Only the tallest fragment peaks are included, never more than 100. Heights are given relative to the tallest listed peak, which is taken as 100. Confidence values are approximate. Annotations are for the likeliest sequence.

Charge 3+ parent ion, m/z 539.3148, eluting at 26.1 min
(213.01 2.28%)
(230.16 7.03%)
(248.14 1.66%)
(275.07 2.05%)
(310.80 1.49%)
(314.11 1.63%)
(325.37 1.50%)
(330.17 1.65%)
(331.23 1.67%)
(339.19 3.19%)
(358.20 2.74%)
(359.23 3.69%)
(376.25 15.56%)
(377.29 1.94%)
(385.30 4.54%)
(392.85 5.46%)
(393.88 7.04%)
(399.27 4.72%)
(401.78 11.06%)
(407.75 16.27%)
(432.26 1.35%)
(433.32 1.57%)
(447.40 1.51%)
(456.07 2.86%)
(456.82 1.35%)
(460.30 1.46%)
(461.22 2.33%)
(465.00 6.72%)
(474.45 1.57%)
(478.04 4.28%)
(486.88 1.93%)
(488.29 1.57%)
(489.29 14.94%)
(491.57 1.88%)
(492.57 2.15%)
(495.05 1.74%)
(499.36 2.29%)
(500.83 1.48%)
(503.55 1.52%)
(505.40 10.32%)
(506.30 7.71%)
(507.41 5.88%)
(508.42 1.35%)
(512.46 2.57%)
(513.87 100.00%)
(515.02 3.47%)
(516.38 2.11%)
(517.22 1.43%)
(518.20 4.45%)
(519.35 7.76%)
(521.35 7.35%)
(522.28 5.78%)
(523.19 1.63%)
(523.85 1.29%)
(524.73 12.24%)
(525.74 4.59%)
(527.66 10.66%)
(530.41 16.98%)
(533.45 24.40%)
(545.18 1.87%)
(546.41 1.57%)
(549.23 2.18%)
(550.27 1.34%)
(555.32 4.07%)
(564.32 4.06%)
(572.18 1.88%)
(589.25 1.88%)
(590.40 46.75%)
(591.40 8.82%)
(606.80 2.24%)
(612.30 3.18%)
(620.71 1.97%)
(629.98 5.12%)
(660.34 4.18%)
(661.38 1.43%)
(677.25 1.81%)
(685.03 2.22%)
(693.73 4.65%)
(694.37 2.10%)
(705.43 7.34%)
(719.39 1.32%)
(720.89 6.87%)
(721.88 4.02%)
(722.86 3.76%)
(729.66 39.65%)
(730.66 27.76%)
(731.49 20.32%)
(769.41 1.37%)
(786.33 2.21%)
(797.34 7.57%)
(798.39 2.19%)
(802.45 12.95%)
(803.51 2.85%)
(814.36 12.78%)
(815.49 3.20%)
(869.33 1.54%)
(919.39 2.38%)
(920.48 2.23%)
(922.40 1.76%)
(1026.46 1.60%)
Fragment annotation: b3++ (339.19), y1-H2O+ (358.20), y1-NH3+ (359.23), y1+ (376.25), y1+ isotope (377.29), y5++ (401.78), b4++ (407.75), y2+ (489.29), b6++ (513.87), a2+ (521.35), prec-H2O+++ (533.45), b2+ (549.23), b7++ (564.32), y3+ (590.40), y3+ isotope (591.40), b3-NH3+ (660.34), b3-NH3+ isotope (661.38), y4+ (705.43), y5+ (802.45), y5+ isotope (803.51), b4+ (814.36), b4+ isotope (815.49)
Sequences that fit:
- (+229.16)-YRQHPDTLK(+229.16), possible
- (+229.16)-YRQHPDTIK(+229.16), possible
These differ only by I and L, which have the same mass.
Precursor neutral mass: 1614.923 Da

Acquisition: In terms of species, the sample is from Mus musculus. The proteins underwent trypsin digestion. Fragmentation: CID; instrument: Orbitrap Fusion Lumos. The fragment scans are low resolution (about ±0.5 m/z).